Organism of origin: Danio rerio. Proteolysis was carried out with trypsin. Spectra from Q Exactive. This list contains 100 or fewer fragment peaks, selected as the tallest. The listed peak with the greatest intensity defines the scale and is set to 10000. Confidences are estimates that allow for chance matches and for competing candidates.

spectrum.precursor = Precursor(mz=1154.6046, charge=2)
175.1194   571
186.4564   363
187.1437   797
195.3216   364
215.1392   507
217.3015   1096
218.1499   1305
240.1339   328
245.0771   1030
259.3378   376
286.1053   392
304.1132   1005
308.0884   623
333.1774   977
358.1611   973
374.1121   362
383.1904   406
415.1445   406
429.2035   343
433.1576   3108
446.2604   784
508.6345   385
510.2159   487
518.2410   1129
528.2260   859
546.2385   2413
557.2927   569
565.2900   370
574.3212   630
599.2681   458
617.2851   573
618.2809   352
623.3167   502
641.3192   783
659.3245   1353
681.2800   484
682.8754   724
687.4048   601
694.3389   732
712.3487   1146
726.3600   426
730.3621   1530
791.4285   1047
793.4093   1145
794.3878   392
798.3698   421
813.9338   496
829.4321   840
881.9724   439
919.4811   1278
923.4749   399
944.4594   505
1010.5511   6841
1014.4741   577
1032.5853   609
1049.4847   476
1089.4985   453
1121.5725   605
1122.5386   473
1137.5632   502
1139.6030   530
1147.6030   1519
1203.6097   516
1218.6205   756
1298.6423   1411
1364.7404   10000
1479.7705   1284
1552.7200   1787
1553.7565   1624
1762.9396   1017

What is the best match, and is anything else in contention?
STDEILAVDPKEPPEIQLDAK - 99%

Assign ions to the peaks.
y2 218.15, y3 333.18, y4 446.26, y5 574.32, y6 687.40, y9 1010.55, y10 1139.60, y12 1364.74, y12^2 682.88, y13 1479.77, y16 1762.94, y16^2 881.97, b3 304.11, b4 433.16, b5 546.24, b6 659.32, b7 730.36, b8 829.43, b9 944.46, b12 1298.64, y5-NH3 557.29, y10-H2O 1121.57, b3-H2O 286.11, b4-H2O 415.14, b5-H2O 528.23, b6-H2O 641.32, b7-H2O 712.35, int DE 245.08, int DEI 358.16, int AVDP 383.19

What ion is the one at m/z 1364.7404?
That's y12 at m/z 1364.7404, in other words the last 12 residues (PKEPPEIQLDAK), charge 1+.

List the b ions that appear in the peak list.
b3, b4, b5, b6, b7, b8, b9 and b12.

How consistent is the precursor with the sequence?
The calculated value is m/z 1154.5996, and the resulting error is +4.4 ppm.

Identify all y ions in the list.
y2, y3, y4, y5, y6, y9, y10, y12, y13 and y16.